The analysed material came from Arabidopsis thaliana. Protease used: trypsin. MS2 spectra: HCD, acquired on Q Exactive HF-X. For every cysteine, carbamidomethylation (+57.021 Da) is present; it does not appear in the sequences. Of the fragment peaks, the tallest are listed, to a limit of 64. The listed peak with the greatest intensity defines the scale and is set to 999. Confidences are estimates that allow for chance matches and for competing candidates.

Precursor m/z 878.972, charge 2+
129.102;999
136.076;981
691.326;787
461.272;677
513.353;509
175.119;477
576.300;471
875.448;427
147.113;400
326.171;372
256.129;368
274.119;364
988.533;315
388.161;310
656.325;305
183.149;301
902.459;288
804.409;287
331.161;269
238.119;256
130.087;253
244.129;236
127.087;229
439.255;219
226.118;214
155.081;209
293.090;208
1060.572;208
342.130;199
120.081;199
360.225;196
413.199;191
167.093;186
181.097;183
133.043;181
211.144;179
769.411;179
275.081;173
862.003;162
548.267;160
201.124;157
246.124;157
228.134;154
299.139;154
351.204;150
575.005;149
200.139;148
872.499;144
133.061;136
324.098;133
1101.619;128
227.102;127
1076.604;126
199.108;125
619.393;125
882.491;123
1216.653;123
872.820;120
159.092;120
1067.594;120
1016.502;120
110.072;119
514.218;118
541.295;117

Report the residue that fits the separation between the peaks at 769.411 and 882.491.
The residue mass of leucine or isoleucine (L/I) is 113.084, which matches the gap of 113.080.

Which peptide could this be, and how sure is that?
KDSPLDIIAIN(deam)DTGGVK, probability 99%

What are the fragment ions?
y1	147.113
y4	360.225
y5	461.272
y6	576.300
y7	691.326
y8	804.409
y9	875.448
y10	988.533
y11	1101.619
y12	1216.653
b2	244.129
b3	331.161
b5	541.295
b6	656.325
b7	769.411
b8	882.491
y1-H2O	129.102
y1-NH3	130.087
b2-H2O	226.118
b2-NH3	227.102
int. PLD	326.171
int. PLDI	439.255

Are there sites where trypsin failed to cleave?
After K1; 1 in total.